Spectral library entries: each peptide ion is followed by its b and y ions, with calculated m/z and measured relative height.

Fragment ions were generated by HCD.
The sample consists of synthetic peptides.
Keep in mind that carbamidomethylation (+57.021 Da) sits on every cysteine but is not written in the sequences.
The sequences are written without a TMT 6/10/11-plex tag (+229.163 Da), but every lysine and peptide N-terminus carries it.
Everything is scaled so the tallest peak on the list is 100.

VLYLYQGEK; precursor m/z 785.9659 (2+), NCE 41
1242.693,6 = y8
1129.609,9 = y7
1009.592,4 = b6
966.546,9 = y6
881.533,8 = b5
853.462,20 = y5
718.470,30 = b4
605.386,65 = b3
562.340,30 = y3
505.318,8 = y2
442.323,86 = b2
376.276,41 = y1
329.239,100 = b1

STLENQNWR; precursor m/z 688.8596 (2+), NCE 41
1060.517,27 = y8
1016.521,17 = b7
959.469,15 = y7
902.478,36 = b6
846.385,13 = y6
774.419,64 = b5
717.343,47 = y5
660.377,86 = b4
531.334,37 = b3
475.241,11 = y3
418.250,41 = b2
361.198,14 = y2
317.202,49 = b1
175.119,100 = y1

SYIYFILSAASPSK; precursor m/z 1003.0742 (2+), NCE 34
1525.883,1 = y12
1445.788,3 = b11
1412.799,7 = y11
1358.756,4 = b10
1287.719,1 = b9
1249.735,9 = y10
1216.682,7 = b8
1129.650,16 = b7
1102.667,12 = y9
1016.565,33 = b6
989.583,34 = y8
903.481,50 = b5
876.499,45 = y7
789.467,23 = y6
756.413,51 = b4
718.430,30 = y5
647.393,49 = y4
593.350,65 = b3
560.361,100 = y3
480.266,55 = b2
463.308,4 = y2
376.276,35 = y1
317.202,27 = b1

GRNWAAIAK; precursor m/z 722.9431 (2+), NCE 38
1069.610,25 = b8
1002.593,16 = y7
998.573,10 = b7
888.550,18 = y6
885.489,8 = b6
814.452,10 = b5
743.415,8 = b4
702.471,31 = y5
631.434,32 = y4
560.397,24 = y3
557.336,14 = b3
499.790,12 = b7++
447.313,63 = y2
443.293,29 = b2
376.276,100 = y1
287.192,10 = b1

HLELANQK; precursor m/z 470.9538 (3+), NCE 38
907.520,3 = b6
793.477,8 = b5
722.440,20 = b4
689.414,11 = y4
618.377,36 = y3
609.356,100 = b3
504.334,28 = y2
480.313,35 = b2
454.264,3 = b6++
397.242,5 = b5++
376.276,84 = y1
367.229,80 = b1
361.724,32 = b4++
305.182,72 = b3++
240.660,13 = b2++
184.118,4 = b1++

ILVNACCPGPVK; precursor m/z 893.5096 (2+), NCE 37
1443.765,8 = y11
1410.744,4 = b11
1330.681,8 = y10
1311.675,1 = b10
1231.612,18 = y9
1214.622,9 = b9
1117.570,11 = y8
1060.548,17 = b7
1046.532,15 = y7
900.517,18 = b6
886.502,19 = y6
740.487,19 = b5
726.471,100 = y5
669.450,37 = b4
629.418,18 = y4
572.397,34 = y3
555.407,43 = b3
475.344,6 = y2
456.338,80 = b2
376.276,66 = y1
343.254,78 = b1

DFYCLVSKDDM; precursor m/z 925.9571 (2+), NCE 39
1506.717,3 = y10
1359.649,4 = y9
1196.585,6 = y8
1114.544,6 = b7
1036.555,7 = y7
1027.512,18 = b6
928.444,30 = b5
923.471,12 = y6
851.432,13 = b10++
824.402,31 = y5
815.360,46 = b4
793.918,11 = b9++
737.370,10 = y4
736.405,3 = b8++
655.329,29 = b3
492.266,45 = b2
345.197,100 = b1

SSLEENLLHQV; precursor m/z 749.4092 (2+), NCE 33
1252.673,5 = b9
1115.615,100 = b8
1002.531,70 = b7
889.446,58 = b6
852.457,2 = y7
775.404,19 = b5
723.415,3 = y6
690.870,56 = b10++
646.361,13 = b4
626.840,60 = b9++
517.318,7 = b3
496.288,8 = y4
404.234,3 = b2
383.204,65 = y3
317.202,5 = b1
246.145,14 = y2